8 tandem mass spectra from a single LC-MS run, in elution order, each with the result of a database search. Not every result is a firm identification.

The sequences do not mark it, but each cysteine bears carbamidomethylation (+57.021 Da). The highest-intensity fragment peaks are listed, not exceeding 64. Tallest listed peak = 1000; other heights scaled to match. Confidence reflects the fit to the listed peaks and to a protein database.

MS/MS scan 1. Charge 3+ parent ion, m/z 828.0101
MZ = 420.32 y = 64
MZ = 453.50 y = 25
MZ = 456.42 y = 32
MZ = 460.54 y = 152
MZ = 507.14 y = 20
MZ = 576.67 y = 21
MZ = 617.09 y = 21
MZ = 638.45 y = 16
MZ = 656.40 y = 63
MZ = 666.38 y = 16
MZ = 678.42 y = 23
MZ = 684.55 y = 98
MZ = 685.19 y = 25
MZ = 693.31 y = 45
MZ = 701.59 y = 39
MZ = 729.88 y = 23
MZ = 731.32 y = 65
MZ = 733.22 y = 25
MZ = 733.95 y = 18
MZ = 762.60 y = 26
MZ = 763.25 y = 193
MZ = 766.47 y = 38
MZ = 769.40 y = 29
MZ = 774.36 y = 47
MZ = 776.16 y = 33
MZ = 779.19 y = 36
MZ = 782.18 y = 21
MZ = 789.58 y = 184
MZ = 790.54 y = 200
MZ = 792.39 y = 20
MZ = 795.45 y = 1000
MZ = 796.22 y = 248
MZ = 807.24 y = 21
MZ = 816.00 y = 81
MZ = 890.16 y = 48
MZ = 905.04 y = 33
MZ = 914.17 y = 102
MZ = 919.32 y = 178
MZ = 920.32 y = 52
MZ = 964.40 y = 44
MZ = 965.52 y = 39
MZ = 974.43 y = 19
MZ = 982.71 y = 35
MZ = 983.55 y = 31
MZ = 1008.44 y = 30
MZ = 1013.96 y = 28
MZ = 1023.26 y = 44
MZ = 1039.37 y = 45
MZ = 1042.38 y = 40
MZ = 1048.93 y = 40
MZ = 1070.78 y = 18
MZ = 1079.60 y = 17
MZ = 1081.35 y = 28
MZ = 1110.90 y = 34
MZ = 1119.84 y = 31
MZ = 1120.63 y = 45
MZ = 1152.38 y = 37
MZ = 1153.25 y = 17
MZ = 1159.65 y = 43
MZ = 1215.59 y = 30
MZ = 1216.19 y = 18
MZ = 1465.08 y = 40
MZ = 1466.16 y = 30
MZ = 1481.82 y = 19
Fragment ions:
* 420.32 = y3 +LCK
* 693.31 = y6 +SSV
* 919.32 = y8 +PE
* 460.54 = y8 2+
* 1215.59 = y10 +S(ph)E
* 701.59 = y12 2+ +AD
* 914.17 = y15 2+ +S(ph)EE
* 1013.96 = y17 2+ +SI
* 790.54 = y20 3+ +RAD
* 456.42 = b4
* 656.40 = b6 +SI
* 1081.35 = b9 +S(ph)EE
* 1152.38 = b10 +A
* 617.09 = y11-H3PO4 2+
* 733.22 = b13-H3PO4 2+
* 890.16 = b16-H3PO4 2+
* 1039.37 = b19-H3PO4 2+
* 795.45 = p-H3PO4 3+
* 920.32 = y8 M+1
* 1153.25 = b10 M+1
First choice: LRADSIS(ph)EEADS(ph)EPESSVLCK
P(correct): 80%
Other contenders: LRADS(ph)ISEEADS(ph)EPESSVLCK (15%)
The site of the modification is ambiguous.
Protein match: Bromodomain and WD repeat-containing protein 1 (Brwd1, Q921C3)

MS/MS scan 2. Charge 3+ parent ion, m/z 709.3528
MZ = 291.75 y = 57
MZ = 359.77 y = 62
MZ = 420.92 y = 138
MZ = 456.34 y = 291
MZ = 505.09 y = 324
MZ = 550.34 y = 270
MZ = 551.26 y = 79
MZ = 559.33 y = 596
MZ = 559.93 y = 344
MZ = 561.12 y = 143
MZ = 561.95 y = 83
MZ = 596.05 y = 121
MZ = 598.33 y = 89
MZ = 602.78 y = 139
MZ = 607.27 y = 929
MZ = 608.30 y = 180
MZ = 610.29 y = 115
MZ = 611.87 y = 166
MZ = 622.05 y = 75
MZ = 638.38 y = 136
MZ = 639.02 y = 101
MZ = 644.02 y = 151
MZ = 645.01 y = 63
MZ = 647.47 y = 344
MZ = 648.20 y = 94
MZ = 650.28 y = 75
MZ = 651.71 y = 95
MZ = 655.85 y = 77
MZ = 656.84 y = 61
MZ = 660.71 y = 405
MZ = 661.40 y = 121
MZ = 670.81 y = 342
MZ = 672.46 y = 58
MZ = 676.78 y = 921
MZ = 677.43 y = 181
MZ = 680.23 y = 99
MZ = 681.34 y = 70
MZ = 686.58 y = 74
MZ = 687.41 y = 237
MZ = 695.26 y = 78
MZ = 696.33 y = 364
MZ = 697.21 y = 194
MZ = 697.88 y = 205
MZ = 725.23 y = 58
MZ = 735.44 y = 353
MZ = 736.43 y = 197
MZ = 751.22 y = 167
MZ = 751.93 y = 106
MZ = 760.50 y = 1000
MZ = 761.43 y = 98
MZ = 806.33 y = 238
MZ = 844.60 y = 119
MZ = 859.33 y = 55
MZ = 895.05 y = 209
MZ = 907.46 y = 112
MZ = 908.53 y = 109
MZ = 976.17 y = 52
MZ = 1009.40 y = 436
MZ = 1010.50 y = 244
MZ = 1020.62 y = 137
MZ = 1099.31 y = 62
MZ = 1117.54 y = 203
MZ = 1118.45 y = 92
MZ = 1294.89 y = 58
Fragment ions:
* 607.27 = y5
* 735.44 = y6 +Q
* 806.33 = y7 +A
* 907.46 = y8 +T
* 1020.62 = y9 +L
* 1117.54 = y10 +P
* 559.33 = y10 2+
* 1009.40 = b9
* 505.09 = b9 2+
* 610.29 = b11 2+ +PL
* 660.71 = b12 2+ +T
* 696.33 = b13 2+ +A
* 760.50 = b14 2+ +Q
* 844.60 = b16 2+ +PA
* 895.05 = b17 2+ +T
* 550.34 = y10-H2O 2+
* 420.92 = b8-H3PO4 2+
* 456.34 = b9-H3PO4 2+
* 611.87 = b12-H3PO4 2+
* 647.47 = b13-H3PO4 2+
* 687.41 = b13-H2O 2+
* 648.20 = a6
* 676.78 = p-H3PO4 3+
* 608.30 = y5 M+1
* 736.43 = y6 M+1
* 1010.50 = b9 M+1
* 1118.45 = y10 M+1
First choice: S(ph)PPRASYVAPLTAQPATYR
P(correct): 95%
Error: +0.4 ppm; Intensity explained: 68%; Bond coverage: 8 of 18

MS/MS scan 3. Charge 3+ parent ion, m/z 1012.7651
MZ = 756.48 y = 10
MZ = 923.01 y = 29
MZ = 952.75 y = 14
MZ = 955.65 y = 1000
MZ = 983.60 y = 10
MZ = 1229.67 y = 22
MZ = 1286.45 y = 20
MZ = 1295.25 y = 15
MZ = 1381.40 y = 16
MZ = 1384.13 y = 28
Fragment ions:
* 923.01 = y15 2+
* 1229.67 = y20 2+
* 1286.45 = y21 2+ +L
* 1384.13 = y23 2+ +PV
* 955.65 = y24 3+ +P
First choice: TAPPVLPTGY(ph)DSEEEEESRPMSYDEK
P(correct): 15%
Other contenders: TAPPVLPTGYDSEEEEESRPMS(ph)YDEK (10%); TAPPVLPTGYDSEEEEES(ph)RPMSYDEK (10%); TAPPVLPT(ph)GYDSEEEEESRPMSYDEK (10%)
The site of the modification is ambiguous.

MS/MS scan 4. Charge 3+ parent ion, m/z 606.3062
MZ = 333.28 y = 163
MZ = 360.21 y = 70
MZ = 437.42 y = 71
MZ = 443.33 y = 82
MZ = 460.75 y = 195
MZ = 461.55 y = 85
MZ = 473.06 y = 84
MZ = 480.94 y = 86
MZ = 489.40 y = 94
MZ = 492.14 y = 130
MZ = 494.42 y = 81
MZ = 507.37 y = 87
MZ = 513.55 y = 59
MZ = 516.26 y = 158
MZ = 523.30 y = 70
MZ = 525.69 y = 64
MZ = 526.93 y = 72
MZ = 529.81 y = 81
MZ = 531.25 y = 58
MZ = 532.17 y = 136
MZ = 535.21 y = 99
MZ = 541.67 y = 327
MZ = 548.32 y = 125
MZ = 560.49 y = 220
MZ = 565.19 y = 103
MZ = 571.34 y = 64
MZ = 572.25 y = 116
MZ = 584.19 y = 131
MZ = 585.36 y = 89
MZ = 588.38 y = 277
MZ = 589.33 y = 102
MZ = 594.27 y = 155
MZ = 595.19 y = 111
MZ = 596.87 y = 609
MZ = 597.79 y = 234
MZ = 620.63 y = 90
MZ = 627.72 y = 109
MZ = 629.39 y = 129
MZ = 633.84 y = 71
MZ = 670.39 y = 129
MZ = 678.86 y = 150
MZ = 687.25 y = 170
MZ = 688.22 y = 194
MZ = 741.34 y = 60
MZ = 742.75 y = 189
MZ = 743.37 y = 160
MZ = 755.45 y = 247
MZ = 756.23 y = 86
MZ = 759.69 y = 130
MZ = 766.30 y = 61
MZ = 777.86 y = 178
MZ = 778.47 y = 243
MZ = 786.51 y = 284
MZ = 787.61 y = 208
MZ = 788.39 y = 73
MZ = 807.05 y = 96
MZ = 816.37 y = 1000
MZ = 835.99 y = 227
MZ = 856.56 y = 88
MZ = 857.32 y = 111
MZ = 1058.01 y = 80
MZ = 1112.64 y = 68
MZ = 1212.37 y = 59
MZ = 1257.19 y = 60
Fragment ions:
* 333.28 = y3 +DAK
* 560.49 = y5 +VQ
* 688.22 = y6 +Q
* 816.37 = y8 +GA
* 437.42 = y9 2+ +G
* 480.94 = y10 2+ +S
* 516.26 = y11 2+ +A
* 786.51 = b7
* 857.32 = b8 +A
* 473.06 = b9 2+ +S
* 529.81 = b11 2+ +GG
* 629.39 = b13 2+ +AQ
* 678.86 = b14 2+ +V
* 835.99 = b17 2+ +QDA
* 443.33 = y4-H2O
* 741.34 = y7-H2O
* 1112.64 = y12-H2O
* 687.25 = b6 or y14 2+
First choice: MIAEELVASGGAQVQDAK
P(correct): 99%
Error: -3.8 ppm; Intensity explained: 35%; Bond coverage: 10 of 17; Protein match: Leucine-rich repeat and WD repeat-containing protein 1 (LRWD1, Q8BUI3)

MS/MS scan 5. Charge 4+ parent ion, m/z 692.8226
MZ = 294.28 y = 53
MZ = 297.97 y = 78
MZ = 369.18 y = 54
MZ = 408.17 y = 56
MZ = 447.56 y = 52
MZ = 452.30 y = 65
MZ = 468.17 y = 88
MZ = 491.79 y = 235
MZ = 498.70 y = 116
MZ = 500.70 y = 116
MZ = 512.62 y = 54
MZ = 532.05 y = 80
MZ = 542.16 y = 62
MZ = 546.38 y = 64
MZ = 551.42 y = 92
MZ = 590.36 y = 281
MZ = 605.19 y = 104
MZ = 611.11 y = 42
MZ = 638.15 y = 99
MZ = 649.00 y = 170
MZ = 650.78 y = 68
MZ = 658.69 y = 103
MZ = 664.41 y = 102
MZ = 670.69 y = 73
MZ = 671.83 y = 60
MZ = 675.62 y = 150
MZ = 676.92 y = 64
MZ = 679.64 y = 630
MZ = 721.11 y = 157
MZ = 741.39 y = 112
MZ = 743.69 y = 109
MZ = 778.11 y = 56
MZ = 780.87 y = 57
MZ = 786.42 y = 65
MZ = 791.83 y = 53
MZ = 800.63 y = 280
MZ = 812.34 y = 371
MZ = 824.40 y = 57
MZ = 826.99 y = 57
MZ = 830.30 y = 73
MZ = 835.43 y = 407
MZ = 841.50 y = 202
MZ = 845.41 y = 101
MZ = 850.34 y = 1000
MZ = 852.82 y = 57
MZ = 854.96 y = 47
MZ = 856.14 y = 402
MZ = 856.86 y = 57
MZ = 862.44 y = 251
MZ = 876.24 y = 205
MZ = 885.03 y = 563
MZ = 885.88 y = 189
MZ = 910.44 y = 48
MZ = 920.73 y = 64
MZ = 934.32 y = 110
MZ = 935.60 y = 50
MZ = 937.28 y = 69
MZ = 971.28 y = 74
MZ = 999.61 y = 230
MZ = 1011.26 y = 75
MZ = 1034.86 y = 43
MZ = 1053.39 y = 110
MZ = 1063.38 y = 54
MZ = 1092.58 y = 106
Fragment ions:
* 452.30 = y3 +HS(ph)E
* 638.15 = y5 +VS
* 812.34 = y7 +SS
* 605.19 = y11 2+
* 649.00 = y12 2+ +S
* 721.11 = y14 2+ +SG
* 835.43 = y16 2+ +DN
* 885.03 = y17 2+ +V
* 590.36 = y17 3+
* 862.44 = y26 3+
* 369.18 = b4
* 741.39 = b8
* 786.42 = y16-H3PO4 2+
First choice: ALLASTAISTAVDNSGSGDKPSSVSHS(ph)E
P(correct): 40%
Other contenders: ALLASTAISTAVDNSGSGDKPSSVS(ph)HSE (35%); ALLASTAISTAVDNSGSGDKPSS(ph)VSHSE (10%); ALLASTAISTAVDNSGSGDKPS(ph)SVSHSE (5%)
The site of the modification is ambiguous.
Protein match: MAGE family member A13 (Magea13, Q99PA7)

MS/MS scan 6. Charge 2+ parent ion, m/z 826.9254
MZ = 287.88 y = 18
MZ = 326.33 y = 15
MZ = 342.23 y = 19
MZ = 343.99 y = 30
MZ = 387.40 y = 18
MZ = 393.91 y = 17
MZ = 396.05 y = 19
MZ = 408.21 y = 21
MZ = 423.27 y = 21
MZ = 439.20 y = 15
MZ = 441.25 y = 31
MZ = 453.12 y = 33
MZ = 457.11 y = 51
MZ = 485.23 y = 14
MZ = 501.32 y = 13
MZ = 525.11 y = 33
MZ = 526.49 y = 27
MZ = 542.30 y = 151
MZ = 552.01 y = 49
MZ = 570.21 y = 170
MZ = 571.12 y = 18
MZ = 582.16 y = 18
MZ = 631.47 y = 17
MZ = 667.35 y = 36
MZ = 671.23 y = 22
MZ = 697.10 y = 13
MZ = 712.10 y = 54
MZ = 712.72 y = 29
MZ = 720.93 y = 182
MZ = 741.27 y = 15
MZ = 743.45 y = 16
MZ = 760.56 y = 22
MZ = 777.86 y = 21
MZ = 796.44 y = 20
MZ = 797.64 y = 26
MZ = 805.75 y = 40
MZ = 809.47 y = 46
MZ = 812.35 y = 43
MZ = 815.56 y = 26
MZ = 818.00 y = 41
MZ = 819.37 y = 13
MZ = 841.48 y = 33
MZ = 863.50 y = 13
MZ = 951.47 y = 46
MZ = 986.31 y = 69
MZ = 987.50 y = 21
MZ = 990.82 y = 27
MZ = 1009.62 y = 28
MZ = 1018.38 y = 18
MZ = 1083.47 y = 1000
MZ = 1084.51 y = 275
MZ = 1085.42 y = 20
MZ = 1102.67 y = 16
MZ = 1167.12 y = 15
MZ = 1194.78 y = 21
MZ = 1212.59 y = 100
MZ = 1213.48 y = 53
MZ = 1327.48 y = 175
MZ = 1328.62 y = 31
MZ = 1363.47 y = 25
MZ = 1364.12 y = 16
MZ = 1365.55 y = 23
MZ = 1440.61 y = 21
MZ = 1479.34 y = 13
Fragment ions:
* 986.31 = y8
* 1083.47 = y9 +P
* 1212.59 = y10 +E
* 1327.48 = y11 +D
* 1440.61 = y12 +L
* 720.93 = y12 2+
* 441.25 = b4
* 570.21 = b5 +E
* 667.35 = b6 +P
* 1365.55 = b12
* 423.27 = b4-H2O
* 542.30 = a5 or y9 2+
* 818.00 = p-H2O 2+
* 571.12 = b5 M+1
* 987.50 = y8 M+1
* 1084.51 = y9 M+1
* 1213.48 = y10 M+1
* 1328.62 = y11 M+1
First choice: VLLDEPPEEEDVLR
P(correct): 99%
Error: +3.5 ppm; Intensity explained: 68%; Bond coverage: 6 of 13; Protein match: Testis development-related protein (Tdrp, Q8C5P7)

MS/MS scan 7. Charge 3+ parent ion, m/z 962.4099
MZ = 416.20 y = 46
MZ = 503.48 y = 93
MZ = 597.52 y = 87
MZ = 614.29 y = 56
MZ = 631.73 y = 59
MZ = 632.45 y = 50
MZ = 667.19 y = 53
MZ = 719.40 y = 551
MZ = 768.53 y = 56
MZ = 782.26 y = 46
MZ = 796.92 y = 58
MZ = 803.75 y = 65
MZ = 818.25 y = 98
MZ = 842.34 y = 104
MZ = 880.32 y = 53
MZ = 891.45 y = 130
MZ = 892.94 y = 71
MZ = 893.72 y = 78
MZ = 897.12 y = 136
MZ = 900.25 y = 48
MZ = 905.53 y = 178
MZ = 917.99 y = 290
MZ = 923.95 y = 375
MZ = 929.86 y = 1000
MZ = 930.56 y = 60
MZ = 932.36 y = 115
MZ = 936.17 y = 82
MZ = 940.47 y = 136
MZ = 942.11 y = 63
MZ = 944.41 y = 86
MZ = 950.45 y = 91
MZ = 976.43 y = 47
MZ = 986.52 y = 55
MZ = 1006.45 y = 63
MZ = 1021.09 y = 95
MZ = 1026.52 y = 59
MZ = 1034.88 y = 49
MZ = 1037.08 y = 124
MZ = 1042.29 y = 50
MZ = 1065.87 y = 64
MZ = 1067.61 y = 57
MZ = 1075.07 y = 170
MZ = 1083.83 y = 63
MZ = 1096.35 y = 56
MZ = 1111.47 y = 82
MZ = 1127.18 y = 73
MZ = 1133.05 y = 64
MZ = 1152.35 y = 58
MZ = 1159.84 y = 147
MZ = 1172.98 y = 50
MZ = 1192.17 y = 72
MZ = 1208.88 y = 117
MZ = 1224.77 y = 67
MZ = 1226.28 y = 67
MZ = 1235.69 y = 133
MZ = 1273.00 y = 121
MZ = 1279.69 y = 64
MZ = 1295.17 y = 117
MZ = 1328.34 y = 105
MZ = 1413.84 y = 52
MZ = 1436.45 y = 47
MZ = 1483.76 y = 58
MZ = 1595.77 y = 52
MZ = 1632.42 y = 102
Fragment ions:
* 416.20 = y3 +LQR
* 503.48 = y4 +S
* 632.45 = y5 +E
* 719.40 = y6 +S
* 905.53 = y8 +SV
* 1006.45 = y9 +T
* 1067.61 = y18 2+
* 1208.88 = y21 2+ +PSV
* 1273.00 = y22 2+ +K
* 940.47 = b16 2+
* 1192.17 = b21 2+
* 1235.69 = b22 2+ +S
* 614.29 = y5-H2O
* 1111.47 = y20-H3PO4 2+
* 1328.34 = y23-H2O 2+
* 891.45 = b16-H3PO4 2+
* 942.11 = b17-H3PO4 2+
* 1075.07 = b19-H2O 2+
* 818.25 = b14 2+ or y7
* 929.86 = p-H3PO4 3+
First choice: VLQKPSVFGS(ph)DS(ph)DDDETSVSESLQR
P(correct): 40%
Other contenders: VLQKPS(ph)VFGS(ph)DSDDDETSVSESLQR (30%); VLQKPS(ph)VFGSDS(ph)DDDETSVSESLQR (25%)
The site of the modification is ambiguous.
Protein match: Nuclear speckle splicing regulatory protein 1 (Nsrp1, Q5NCR9)

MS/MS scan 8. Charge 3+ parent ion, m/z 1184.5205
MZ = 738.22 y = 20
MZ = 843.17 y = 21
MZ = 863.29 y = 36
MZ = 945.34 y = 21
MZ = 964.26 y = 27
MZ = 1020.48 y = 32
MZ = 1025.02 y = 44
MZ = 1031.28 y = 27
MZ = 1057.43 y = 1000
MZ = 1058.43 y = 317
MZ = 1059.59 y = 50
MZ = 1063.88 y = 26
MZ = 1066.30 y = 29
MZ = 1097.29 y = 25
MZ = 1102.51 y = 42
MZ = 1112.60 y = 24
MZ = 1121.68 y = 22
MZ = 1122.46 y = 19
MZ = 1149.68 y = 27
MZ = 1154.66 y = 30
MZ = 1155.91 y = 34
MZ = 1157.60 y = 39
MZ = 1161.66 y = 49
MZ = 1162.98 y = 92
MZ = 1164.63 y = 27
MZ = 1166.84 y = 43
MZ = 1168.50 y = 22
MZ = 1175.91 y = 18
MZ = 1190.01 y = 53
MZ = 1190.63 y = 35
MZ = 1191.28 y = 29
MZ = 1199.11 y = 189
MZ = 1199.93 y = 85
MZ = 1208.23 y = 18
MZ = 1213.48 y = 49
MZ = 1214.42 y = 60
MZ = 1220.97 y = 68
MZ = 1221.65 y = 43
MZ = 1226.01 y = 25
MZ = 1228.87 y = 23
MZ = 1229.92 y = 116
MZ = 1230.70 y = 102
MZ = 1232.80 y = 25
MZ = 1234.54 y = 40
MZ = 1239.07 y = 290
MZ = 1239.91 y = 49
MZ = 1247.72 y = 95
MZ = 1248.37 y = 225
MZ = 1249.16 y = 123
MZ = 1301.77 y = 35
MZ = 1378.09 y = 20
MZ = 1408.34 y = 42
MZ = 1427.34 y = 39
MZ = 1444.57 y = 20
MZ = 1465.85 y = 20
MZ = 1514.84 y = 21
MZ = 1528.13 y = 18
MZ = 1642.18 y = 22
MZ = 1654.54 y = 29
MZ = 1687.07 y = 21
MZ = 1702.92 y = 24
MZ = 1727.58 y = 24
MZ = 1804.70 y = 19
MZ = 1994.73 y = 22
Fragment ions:
* 863.29 = y8
* 1057.43 = y10 +PP
* 1213.48 = y12 +GV
* 1248.37 = b23 2+
* 1191.28 = y22-H3PO4 2+
* 1234.54 = y23-H3PO4 2+
* 1149.68 = b22-H3PO4 2+
* 1239.07 = b23-H2O 2+
* 1247.72 = b24-H3PO4 2+
* 1654.54 = b32-H3PO4 2+
* 1058.43 = y10 M+1
First choice: KVSGPDSSLDSSWS(ph)PTYSVMFGVPPGPTNEMSK
P(correct): 30%
Other contenders: KVS(ph)GPDSSLDSSWSPTYSVMFGVPPGPTNEMSK (15%); KVSGPDSSLDSSWSPTYS(ph)VMFGVPPGPTNEMSK (15%); KVSGPDSSLDSS(ph)WSPTYSVMFGVPPGPTNEMSK (10%)
The site of the modification is ambiguous.

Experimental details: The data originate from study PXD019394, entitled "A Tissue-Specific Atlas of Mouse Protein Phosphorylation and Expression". Biological source: Mus musculus. Sample conditions: run type: fraction series; material: testis; extract: phosphopeptides, SCX-IMAC enrichment; fraction: 6. The sample was digested using trypsin. Instrument = LTQ Orbitrap; fragmentation = CID. Fragments were measured at unit resolution, so match them within 0.5 m/z.